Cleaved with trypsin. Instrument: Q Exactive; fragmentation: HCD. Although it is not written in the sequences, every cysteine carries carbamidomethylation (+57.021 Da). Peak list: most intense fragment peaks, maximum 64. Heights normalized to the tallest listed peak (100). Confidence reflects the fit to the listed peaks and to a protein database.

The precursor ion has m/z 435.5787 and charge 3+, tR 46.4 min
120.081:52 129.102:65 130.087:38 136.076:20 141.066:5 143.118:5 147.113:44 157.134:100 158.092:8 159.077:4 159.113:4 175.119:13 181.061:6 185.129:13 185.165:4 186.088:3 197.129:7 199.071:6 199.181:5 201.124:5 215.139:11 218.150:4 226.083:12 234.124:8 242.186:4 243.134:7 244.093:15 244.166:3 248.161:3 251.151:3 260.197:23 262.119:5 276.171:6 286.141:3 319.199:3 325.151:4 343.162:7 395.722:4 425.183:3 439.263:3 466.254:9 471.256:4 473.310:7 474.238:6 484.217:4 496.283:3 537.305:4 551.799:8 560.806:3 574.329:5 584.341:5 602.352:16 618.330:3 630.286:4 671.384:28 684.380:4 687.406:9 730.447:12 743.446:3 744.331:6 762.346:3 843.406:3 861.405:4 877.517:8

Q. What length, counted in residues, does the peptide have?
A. A total of 11 residues.

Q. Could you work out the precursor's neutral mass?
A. Subtract 1.00728 from the m/z and multiply the result by 3: 1303.714 Da.

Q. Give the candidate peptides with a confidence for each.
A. AIENFKENVLK (high)

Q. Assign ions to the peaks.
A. {"y1": 147.113, "y2": 260.197, "y4": 473.310, "y5": 602.352, "y6": 730.447, "y7": 877.517, "y7++": 439.263, "y8++": 496.283, "y9++": 560.806, "b2": 185.129, "y1-H2O": 129.102, "y1-NH3": 130.087, "y2-H2O": 242.186, "y5-H2O": 584.341, "y9-H2O++": 551.799, "a2": 157.134, "IE-CO internal": 215.139, "EN-H2O internal": 226.083, "NF-CO internal": 234.124, "IE internal": 243.134, "EN internal": 244.093, "NF internal": 262.119, "FK internal": 276.171, "ENV-H2O internal": 325.151, "ENV internal": 343.162, "KENV internal": 471.256, "F immonium": 120.081}

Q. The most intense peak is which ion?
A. The signal at m/z 157.134 is annotated a2: the first 2 residues (AI), charge 1+, minus CO.

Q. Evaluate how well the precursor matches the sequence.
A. The computed m/z is 435.5785; the error is therefore +0.5 ppm.